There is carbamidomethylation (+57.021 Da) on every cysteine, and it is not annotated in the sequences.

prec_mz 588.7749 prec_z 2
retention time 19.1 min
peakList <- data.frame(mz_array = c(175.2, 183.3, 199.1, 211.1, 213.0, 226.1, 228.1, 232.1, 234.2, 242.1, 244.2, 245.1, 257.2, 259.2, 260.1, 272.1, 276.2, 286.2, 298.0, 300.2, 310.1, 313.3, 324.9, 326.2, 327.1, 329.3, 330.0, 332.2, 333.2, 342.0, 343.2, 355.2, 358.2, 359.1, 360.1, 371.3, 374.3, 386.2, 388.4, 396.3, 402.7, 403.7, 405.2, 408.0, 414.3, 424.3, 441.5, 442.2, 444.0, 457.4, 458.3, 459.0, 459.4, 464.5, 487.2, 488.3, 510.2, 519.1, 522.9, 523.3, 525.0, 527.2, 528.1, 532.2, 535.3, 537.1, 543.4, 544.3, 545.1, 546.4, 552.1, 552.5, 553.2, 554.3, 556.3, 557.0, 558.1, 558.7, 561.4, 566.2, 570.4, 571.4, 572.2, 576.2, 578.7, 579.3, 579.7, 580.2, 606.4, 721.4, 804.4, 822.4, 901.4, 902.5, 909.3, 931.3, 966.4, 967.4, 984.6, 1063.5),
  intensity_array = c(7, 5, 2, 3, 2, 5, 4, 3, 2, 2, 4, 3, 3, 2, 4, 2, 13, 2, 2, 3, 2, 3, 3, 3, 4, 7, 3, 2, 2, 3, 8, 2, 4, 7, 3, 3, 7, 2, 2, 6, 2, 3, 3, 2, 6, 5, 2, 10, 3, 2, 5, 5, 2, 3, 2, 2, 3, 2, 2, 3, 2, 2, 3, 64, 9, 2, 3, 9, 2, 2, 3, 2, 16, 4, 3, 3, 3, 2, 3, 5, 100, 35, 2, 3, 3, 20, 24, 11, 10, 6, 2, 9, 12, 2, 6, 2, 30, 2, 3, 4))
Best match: LPGSTDSNETR
Certainty: high
Other candidates: none in contention
Elemental formula: C46H77N15O21
Precursor error: -5.6 ppm
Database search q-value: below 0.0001
What each peak is: y1 (175.2) | a2 (183.3) | y2-NH3 (259.2) | y2 (276.2) | b4 (355.2) | y3 (405.2) | y10++ (532.2) | b6-H2O (553.2) | b6-H2O isotope (554.3) | prec-H2O++ (579.7) | y5 (606.4) | y6 (721.4) | y7-H2O (804.4) | y7 (822.4) | b9 (901.4) | b9 isotope (902.5) | y9 (966.4) | y9 isotope (967.4) | y10 (1063.5)

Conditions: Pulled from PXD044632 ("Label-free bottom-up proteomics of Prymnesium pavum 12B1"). The sample originates from Prymnesium parvum. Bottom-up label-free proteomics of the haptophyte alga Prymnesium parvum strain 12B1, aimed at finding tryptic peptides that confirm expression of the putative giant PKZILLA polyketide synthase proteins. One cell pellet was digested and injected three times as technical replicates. Conditions of this sample: strain: 12B1; material: lyophilized cell pellet; extract: tryptic peptides (urea/SDS lysate). The digest was prepared with trypsin. MS/MS on Orbitrap Fusion, fragmentation by CID. MS2 resolution: low (0.5 m/z tolerance).